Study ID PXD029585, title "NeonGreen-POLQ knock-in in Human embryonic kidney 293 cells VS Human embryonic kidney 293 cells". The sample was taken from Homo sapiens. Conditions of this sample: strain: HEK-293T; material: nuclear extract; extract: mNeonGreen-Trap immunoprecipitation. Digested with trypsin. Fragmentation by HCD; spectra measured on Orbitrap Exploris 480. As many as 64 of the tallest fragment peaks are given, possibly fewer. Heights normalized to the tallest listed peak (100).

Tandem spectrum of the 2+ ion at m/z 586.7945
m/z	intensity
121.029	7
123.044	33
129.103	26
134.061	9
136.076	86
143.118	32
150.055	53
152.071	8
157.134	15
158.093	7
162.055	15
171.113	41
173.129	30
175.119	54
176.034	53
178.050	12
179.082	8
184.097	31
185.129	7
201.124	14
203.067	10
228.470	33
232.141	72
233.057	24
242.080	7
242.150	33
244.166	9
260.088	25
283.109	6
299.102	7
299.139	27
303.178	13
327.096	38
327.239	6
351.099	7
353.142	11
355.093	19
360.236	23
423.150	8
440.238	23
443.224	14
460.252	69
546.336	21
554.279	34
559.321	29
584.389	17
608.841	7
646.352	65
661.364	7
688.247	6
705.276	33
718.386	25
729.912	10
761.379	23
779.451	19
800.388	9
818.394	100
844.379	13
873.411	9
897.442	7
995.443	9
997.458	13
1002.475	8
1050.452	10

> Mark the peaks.
- y1, 175.119
- y2, 303.178
- y3, 440.238
- y4, 554.279
- y5, 705.276
- y5(2+), 353.142
- y8, 1002.475
- b2, 171.113
- b3, 242.150
- y1-17, 158.093
- y5-17, 688.247
- a2, 143.118

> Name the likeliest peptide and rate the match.
AVAILC(+47.98)NHQR, strong, 90%

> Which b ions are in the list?
b2 and b3.

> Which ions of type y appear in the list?
y1, y2, y3, y4, y5 and y8.

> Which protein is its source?
DNA topoisomerase 1 (TOP1, P11387), residues 625 to 634.

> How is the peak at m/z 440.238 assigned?
mz=440.238; ion=y3; description=the last 3 residues (HQR), charge 1+